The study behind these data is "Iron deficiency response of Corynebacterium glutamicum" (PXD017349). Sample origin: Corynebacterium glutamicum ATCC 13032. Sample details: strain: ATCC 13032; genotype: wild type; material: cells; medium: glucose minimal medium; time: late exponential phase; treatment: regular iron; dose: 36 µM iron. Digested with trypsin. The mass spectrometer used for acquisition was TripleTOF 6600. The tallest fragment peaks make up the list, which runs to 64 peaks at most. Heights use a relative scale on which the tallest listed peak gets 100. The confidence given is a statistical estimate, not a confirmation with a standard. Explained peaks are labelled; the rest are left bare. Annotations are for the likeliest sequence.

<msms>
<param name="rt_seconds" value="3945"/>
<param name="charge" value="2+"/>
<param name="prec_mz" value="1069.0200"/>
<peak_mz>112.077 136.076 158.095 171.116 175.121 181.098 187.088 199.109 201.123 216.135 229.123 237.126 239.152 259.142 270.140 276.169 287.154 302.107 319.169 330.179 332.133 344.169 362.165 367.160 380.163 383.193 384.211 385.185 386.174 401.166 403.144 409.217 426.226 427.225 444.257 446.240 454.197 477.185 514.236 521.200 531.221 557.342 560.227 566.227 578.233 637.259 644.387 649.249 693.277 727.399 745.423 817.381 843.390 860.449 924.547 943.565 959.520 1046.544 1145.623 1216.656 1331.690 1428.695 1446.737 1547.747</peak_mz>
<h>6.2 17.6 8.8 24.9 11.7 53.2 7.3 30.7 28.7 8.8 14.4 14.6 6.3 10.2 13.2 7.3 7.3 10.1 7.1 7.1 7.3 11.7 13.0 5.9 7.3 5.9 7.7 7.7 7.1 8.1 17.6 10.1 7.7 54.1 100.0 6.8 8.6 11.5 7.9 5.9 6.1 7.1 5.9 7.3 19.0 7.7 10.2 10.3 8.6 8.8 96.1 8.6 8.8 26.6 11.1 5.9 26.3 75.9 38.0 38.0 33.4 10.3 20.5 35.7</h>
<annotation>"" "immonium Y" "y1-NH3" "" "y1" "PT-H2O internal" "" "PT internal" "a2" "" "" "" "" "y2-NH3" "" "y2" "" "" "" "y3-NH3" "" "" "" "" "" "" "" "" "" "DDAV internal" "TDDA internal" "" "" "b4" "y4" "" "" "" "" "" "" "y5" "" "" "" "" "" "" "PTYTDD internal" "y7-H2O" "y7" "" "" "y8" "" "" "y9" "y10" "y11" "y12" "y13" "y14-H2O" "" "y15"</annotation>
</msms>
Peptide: DLPTYTDDAVSVDTSIPATR [confident, 99%]
Modifications: none
Mass error: +1.5 ppm
Explained intensity: 67%
Bonds covered: 13 of 19
From protein: Aconitate hydratase A (acn, Q8NQ98)
Location: 390-409
Precursor neutral mass: 2136.025 Da
Order not shown by the fragments: D1-T4, T6-D7, T14-S15, P17-A18